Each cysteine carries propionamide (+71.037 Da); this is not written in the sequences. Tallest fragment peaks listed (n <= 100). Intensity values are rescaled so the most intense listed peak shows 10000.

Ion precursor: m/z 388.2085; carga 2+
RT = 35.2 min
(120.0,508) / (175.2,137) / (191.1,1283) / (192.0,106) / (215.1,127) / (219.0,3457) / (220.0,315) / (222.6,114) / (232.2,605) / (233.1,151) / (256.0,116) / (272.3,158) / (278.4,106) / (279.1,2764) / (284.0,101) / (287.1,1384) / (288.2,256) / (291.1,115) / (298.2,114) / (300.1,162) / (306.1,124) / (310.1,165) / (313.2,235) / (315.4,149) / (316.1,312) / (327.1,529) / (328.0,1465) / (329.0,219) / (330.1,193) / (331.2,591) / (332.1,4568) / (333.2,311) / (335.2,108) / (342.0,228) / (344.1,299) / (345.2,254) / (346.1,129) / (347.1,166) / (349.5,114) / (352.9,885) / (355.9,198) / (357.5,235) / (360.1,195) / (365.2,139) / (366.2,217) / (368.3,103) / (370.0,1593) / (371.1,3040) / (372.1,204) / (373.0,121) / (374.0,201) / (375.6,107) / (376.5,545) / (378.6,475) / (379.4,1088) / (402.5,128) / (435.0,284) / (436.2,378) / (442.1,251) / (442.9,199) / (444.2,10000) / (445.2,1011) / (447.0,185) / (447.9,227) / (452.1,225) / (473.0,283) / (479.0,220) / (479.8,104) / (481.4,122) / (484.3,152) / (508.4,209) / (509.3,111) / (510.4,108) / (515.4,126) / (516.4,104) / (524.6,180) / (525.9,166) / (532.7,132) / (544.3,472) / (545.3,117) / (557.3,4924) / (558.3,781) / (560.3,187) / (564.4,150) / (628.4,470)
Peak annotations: y2 (232.2) | y4 (444.2) | y5 (557.3) | y5²⁺ (279.1) | y6 (628.4) | b2 (219.0) | b3 (332.1) | b5 (544.3) | a2 (191.1) | parent-H2O²⁺ (379.4) | y4 13C (445.2) | b5 13C (545.3) | y5 13C (558.3)
Candidate peptides:
#1 FALPDGR, probability 0.98
PTMs: none
Formula: C35H54N10O10
Theoretical neutral mass: 774.4024 Da
Error: +0.0 ppm
Explained intensity: 59%
Backbone bonds with an ion: 4 of 6
Observed mass: 774.402 Da
Order not shown by the fragments: P4-D5, G6-R7

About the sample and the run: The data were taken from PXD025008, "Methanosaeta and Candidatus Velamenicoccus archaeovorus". Conditions of this sample: run type: fraction series; organism: Methanosaeta and Candidatus Velamenicoccus archaeovorus (enrichment culture); material: cells; medium: methanogenic medium with limonene as carbon source; fraction: gel slice 01. The protein sample was treated with trypsin for digestion. Tandem mass spectra were obtained on LTQ Orbitrap Velos by means of CID fragmentation. Fragments were measured at unit resolution, so match them within 0.5 m/z.